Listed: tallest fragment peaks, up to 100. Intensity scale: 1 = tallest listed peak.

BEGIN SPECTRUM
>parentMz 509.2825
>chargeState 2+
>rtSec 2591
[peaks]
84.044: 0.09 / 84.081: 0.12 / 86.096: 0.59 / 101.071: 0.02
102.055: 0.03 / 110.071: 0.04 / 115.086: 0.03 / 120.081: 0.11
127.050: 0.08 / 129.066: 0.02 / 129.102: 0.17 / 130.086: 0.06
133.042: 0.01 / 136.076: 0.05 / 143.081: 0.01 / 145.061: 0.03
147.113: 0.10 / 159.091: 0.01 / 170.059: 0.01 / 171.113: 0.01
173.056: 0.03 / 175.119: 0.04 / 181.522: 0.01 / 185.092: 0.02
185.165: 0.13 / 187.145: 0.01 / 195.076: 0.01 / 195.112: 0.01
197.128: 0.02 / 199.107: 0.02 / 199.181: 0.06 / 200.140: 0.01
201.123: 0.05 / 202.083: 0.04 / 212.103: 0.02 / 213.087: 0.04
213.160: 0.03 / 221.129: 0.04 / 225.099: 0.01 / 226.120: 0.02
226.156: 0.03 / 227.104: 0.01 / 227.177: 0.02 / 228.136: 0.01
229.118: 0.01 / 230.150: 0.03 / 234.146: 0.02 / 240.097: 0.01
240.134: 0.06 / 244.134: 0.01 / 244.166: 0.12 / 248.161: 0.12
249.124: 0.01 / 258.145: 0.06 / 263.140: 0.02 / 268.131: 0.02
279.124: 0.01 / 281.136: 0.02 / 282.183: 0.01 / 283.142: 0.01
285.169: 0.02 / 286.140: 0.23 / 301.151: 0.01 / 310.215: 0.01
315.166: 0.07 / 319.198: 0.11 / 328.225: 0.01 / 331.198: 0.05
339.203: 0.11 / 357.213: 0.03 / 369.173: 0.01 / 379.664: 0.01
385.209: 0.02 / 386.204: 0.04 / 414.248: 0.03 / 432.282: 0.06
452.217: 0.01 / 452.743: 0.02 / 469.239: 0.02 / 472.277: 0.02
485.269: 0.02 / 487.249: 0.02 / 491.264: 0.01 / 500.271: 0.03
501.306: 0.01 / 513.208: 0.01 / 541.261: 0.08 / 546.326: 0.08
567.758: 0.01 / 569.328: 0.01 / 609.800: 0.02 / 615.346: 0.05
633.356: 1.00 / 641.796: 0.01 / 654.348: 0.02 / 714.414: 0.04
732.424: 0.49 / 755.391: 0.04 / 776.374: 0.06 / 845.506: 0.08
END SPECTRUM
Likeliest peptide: GDLVSNLATK
Confidence: 99%
Next best: n/a
Mods: none | Monoisotopic mass: 1016.5502 Da | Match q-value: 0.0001 | Protein's organism: Pisum sativum | Measured neutral mass: 1016.550 Da | Order not shown by the fragments: G1-D2
Ion assignments:
| m/z | ion |
|---|---|
| 84.081 | immonium K-NH3 |
| 86.096 | immonium L/I |
| 129.102 | y1-H2O |
| 130.086 | y1-NH3 |
| 145.061 | a2 |
| 147.113 | y1 |
| 173.056 | b2 |
| 185.165 | internal LV-CO |
| 200.140 | internal NL-CO |
| 201.123 | internal DL-CO |
| 202.083 | internal SN |
| 213.160 | internal LV |
| 228.136 | internal NL |
| 229.118 | internal DL |
| 230.150 | y2-H2O |
| 248.161 | y2 |
| 258.145 | a3 |
| 268.131 | b3-H2O |
| 283.142 | internal VSN-H2O |
| 286.140 | b3 |
| 301.151 | internal VSN |
| 315.166 | internal SNL |
| 319.198 | y3 |
| 357.213 | a4 |
| 385.209 | b4 |
| 386.204 | internal SNLA |
| 432.282 | y4 |
| 546.326 | y5 |
| 615.346 | y6-H2O |
| 633.356 | y6 |
| 714.414 | y7-H2O |
| 732.424 | y7 |
| 845.506 | y8 |

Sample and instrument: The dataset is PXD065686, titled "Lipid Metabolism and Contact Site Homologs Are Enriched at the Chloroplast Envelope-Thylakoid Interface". The sample was prepared from Lathyrus oleraceus. Sample details: material: chloroplast membrane fraction; extract: sucrose gradient membrane fraction, in-gel tryptic digest. Protein cleavage by trypsin. Source instrument: Orbitrap Eclipse.